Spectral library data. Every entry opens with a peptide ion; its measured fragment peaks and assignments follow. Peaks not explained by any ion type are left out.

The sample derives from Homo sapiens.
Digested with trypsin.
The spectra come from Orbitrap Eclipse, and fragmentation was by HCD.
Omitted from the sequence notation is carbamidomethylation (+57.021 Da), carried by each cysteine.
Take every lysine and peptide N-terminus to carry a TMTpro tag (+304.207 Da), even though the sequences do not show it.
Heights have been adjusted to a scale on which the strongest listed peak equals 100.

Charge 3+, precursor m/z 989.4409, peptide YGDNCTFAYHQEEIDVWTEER
Masse 110.071 Int. 65 <immonium H> | Masse 120.080 Int. 35 <immonium F> | Masse 136.075 Int. 24 <immonium Y> | Masse 159.091 Int. 13 <immonium W> | Masse 175.118 Int. 36 <y1> | Masse 266.124 Int. 25 <internal HQ> | Masse 273.134 Int. 9 <internal YH-CO> | Masse 287.134 Int. 7 <y2-NH3> |
Masse 301.128 Int. 18 <internal YH> | Masse 304.160 Int. 43 <y2> | Masse 305.213 Int. 11 <tag ion> | Masse 429.186 Int. 8 <internal YHQ> | Masse 468.276 Int. 40 <b1> | Masse 524.207 Int. 10 <internal HQEE> | Masse 525.297 Int. 10 <b2> | Masse 534.249 Int. 16 <y4> |
Masse 640.324 Int. 37 <b3> | Masse 720.329 Int. 33 <y5> | Masse 754.366 Int. 24 <b4> | Masse 767.340 Int. 9 <b10²⁺> | Masse 767.840 Int. 16 <b10²⁺ M+1> | Masse 785.857 Int. 16 <y12²⁺> | Masse 819.396 Int. 100 <y6> | Masse 831.367 Int. 9 <b11²⁺> |
Masse 886.400 Int. 9 <a5> | Masse 895.889 Int. 12 <b12²⁺> | Masse 914.394 Int. 13 <b5> | Masse 934.423 Int. 36 <y7> | Masse 960.409 Int. 7 <b13²⁺> | Masse 997.430 Int. 23 <b6-H2O> | Masse 1015.443 Int. 41 <b6> | Masse 1047.505 Int. 26 <y8> |
Masse 1074.464 Int. 18 <b15²⁺> | Masse 1134.514 Int. 10 <a7> | Masse 1158.538 Int. 7 <y9-H2O> | Masse 1162.510 Int. 25 <b7> | Masse 1176.547 Int. 33 <y9> | Masse 1233.548 Int. 48 <b8> | Masse 1287.581 Int. 10 <y10-H2O> | Masse 1305.590 Int. 60 <y10> |
Masse 1368.610 Int. 10 <a9> | Masse 1396.609 Int. 28 <b9> | Masse 1415.639 Int. 20 <y11-H2O> | Masse 1416.628 Int. 32 <y11-NH3> | Masse 1433.648 Int. 49 <y11> | Masse 1570.704 Int. 42 <y12> | Masse 1733.763 Int. 11 <y13>
Confidence in the match: 99%

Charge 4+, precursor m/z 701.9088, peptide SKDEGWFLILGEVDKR
Masse 120.080 Int. 52 <immonium F> | Masse 159.091 Int. 20 <immonium W> | Masse 175.119 Int. 45 <y1> | Masse 304.214 Int. 100 <y2²⁺> | Masse 470.291 Int. 36 <b3²⁺> | Masse 607.420 Int. 52 <y2> | Masse 656.363 Int. 58 <b6²⁺> | Masse 729.897 Int. 73 <b7²⁺> |
Masse 786.438 Int. 86 <b8²⁺> | Masse 842.981 Int. 33 <b9²⁺> | Masse 924.514 Int. 18 <y13-H2O²⁺> | Masse 1007.578 Int. 41 <y6> | Masse 1120.662 Int. 35 <y7> | Masse 1233.747 Int. 19 <y8> | Masse 1346.831 Int. 19 <y9>
Confidence in the match: 99%

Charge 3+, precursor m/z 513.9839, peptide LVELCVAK
Masse 143.117 Int. 2 <internal VA-CO> | Masse 171.112 Int. 1 <internal VA> | Masse 229.117 Int. 1 <internal VE> | Masse 232.110 Int. 12 <internal CV-CO> | Masse 260.105 Int. 3 <internal CV> | Masse 261.681 Int. 2 <y2²⁺> | Masse 274.121 Int. 3 <internal LC> | Masse 305.213 Int. 9 <tag ion> |
Masse 390.302 Int. 5 <a1> | Masse 418.297 Int. 27 <b1> | Masse 451.318 Int. 49 <y1> | Masse 489.370 Int. 2 <a2> | Masse 504.345 Int. 1 <y2-H2O> | Masse 517.365 Int. 38 <b2> | Masse 522.355 Int. 96 <y2> | Masse 618.412 Int. 6 <a3> |
Masse 621.423 Int. 29 <y3> | Masse 646.407 Int. 100 <b3> | Masse 731.495 Int. 6 <a4> | Masse 741.480 Int. 2 <b4-H2O> | Masse 759.490 Int. 47 <b4> | Masse 781.453 Int. 8 <y4> | Masse 891.524 Int. 5 <a5> | Masse 919.520 Int. 17 <b5>
Confidence in the match: 99%

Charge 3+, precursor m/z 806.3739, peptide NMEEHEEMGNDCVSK
Masse 110.071 Int. 43 <immonium H> | Masse 249.098 Int. 12 <internal EH-H2O> | Masse 260.105 Int. 6 <internal CV> | Masse 267.109 Int. 28 <internal EH> | Masse 305.215 Int. 12 <tag ion> | Masse 378.141 Int. 12 <internal EEH-H2O> | Masse 396.151 Int. 8 <internal EEH> | Masse 419.257 Int. 16 <b1> |
Masse 451.320 Int. 25 <y1> | Masse 464.218 Int. 7 <b5-H2O²⁺> | Masse 473.225 Int. 80 <b5²⁺> | Masse 537.746 Int. 63 <b6²⁺> | Masse 538.352 Int. 60 <y2> | Masse 550.299 Int. 14 <b2> | Masse 602.268 Int. 61 <b7²⁺> | Masse 637.420 Int. 16 <y3> |
Masse 679.340 Int. 45 <b3> | Masse 696.298 Int. 8 <b9²⁺> | Masse 780.387 Int. 14 <a4> | Masse 797.452 Int. 20 <y4> | Masse 808.383 Int. 100 <b4> | Masse 912.481 Int. 10 <y5> | Masse 917.447 Int. 9 <a5> | Masse 945.442 Int. 14 <b5> |
Masse 1074.484 Int. 8 <b6> | Masse 1083.542 Int. 12 <y7> | Masse 1214.578 Int. 6 <y8>
Confidence in the match: 99%

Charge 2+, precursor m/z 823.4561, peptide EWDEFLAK
Masse 120.080 Int. 9 <immonium F> | Masse 159.091 Int. 12 <immonium W> | Masse 245.076 Int. 6 <internal DE> | Masse 305.213 Int. 52 <tag ion> | Masse 392.143 Int. 6 <internal DEF> | Masse 406.260 Int. 24 <a1> | Masse 431.154 Int. 11 <internal WDE> | Masse 434.255 Int. 92 <b1> |
Masse 451.318 Int. 100 <y1> | Masse 522.355 Int. 73 <y2> | Masse 592.339 Int. 10 <a2> | Masse 620.334 Int. 19 <b2> | Masse 635.438 Int. 41 <y3> | Masse 735.359 Int. 84 <b3> | Masse 782.505 Int. 31 <y4> | Masse 814.447 Int. 7 <p-H2O²⁺> |
Masse 836.407 Int. 14 <a4> | Masse 864.400 Int. 72 <b4> | Masse 893.538 Int. 9 <y5-H2O> | Masse 911.546 Int. 36 <y5> | Masse 983.473 Int. 32 <a5> | Masse 1011.468 Int. 84 <b5> | Masse 1026.572 Int. 17 <y6> | Masse 1096.557 Int. 18 <a6> |
Masse 1124.550 Int. 70 <b6> | Masse 1195.588 Int. 48 <b7> | Masse 1212.647 Int. 20 <y7>
Confidence in the match: 99%